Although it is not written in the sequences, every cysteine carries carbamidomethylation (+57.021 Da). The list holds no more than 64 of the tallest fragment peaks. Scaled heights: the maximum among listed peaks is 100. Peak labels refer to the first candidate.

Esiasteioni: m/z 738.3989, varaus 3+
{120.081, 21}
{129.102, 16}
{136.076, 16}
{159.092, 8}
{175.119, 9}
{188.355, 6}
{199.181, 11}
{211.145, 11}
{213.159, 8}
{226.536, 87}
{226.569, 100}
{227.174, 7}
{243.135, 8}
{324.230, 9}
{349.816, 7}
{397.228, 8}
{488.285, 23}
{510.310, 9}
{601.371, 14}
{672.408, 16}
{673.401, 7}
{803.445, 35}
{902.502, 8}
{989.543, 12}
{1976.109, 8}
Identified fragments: 175.119 [y_1], 488.285 [y_4], 601.371 [y_5], 672.408 [y_6], 803.445 [y_7], 902.502 [y_8], 989.543 [y_9], 227.174 [b_2], 324.230 [b_3], 199.181 [a_2], 510.310 [int. LPIW], 159.092 [Imm-W]
Putative peptide: ILPIWIGACEASVMAIAIER
Confidence: 90%
Modified residues: only the fixed ones
Calculated monoisotopic mass: 2212.1748 Da
Matched intensity: 35%
Backbone bonds with an ion: 9 of 19
Precursor neutral mass: 2212.175 Da

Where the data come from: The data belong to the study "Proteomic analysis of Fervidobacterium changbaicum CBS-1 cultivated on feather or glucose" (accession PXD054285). Organism(s): Fervidobacterium changbaicum. Recorded for this sample: strain: CBS-1; genome: CP026721. Digestion was done with trypsin. What were the spectra measured on? Orbitrap Exploris 480.